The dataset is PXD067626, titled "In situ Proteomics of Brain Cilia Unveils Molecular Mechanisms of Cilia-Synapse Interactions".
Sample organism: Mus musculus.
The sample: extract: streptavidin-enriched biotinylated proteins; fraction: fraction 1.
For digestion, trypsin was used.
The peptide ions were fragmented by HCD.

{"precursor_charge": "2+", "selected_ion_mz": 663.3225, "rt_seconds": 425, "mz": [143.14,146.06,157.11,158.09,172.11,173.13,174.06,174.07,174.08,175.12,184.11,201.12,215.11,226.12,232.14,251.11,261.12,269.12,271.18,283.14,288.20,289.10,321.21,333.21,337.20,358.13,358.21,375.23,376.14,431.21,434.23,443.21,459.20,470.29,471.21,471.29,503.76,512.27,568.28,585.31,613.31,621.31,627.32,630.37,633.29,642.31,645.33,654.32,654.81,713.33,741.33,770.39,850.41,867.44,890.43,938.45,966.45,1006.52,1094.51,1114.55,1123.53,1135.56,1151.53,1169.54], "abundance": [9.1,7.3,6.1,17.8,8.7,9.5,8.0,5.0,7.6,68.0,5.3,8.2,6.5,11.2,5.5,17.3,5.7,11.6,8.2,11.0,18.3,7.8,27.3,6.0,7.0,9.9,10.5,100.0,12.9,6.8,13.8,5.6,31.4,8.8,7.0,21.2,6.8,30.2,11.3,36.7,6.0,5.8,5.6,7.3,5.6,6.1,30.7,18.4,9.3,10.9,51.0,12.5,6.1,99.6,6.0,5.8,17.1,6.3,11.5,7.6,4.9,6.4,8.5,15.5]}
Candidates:
* [Acetyl]-MERPGQPQQGR	99%
PTMs: acetylation on the N-terminus; Chemical formula: C53H88N20O18S; Theoretical neutral mass: 1324.6306 Da; Matched intensity: 55%; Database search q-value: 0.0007; Species: Mus musculus; Observed mass: 1324.630 Da; Stretches of unproven order: G5-Q6, P7-Q8
Peak labels: 146.06 [a1], 157.11 [y1-H2O], 158.09 [y1-NH3], 174.06 [b1], 175.12 [y1], 215.11 [y2-NH3], 226.12 [internal-QP], 232.14 [y2], 283.14 [internal-PGQ], 431.21 [a3], 434.23 [y8^2+], 459.20 [b3], 503.76 [y9-NH3^2+], 512.27 [y9^2+], 568.28 [y5-NH3], 585.31 [y5], 654.32 [parent-H2O^2+], 654.81 [parent-NH3^2+], 741.33 [b6], 770.39 [y7], 850.41 [y8-NH3], 867.44 [y8], 938.45 [a8], 966.45 [b8], 1006.52 [y9-NH3], 1094.51 [b9], 1123.53 [a10], 1135.56 [y10-NH3], 1151.53 [b10]